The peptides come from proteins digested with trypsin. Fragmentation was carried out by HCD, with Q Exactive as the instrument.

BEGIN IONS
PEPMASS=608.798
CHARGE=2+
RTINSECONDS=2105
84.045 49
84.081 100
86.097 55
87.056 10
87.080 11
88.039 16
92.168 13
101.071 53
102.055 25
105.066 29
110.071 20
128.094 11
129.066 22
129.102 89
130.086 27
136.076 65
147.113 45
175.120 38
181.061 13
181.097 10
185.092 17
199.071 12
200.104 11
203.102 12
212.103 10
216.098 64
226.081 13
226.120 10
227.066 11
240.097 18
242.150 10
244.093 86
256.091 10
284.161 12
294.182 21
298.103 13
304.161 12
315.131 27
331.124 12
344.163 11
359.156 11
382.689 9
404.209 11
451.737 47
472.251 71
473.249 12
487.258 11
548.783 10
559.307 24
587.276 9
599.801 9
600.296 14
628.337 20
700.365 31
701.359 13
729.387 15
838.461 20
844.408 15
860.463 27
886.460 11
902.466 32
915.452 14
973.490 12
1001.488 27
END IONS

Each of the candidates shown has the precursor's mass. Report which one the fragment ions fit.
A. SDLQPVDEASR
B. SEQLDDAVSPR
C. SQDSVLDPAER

It's C: SQDSVLDPAER. Matches among the b and y ions: 1 for A, 1 for B and 9 for C.

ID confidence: 99%
Matched peaks: y1 175.120, y2 304.161, y4 472.251, y5 587.276, y6 700.365, y8 886.460, y9 1001.488, b2 216.098, b3 331.124, b2-NH3 199.071, immonium E-H2O 84.045, immonium L/I 86.097, immonium D 88.039, immonium Q 101.071, immonium E 102.055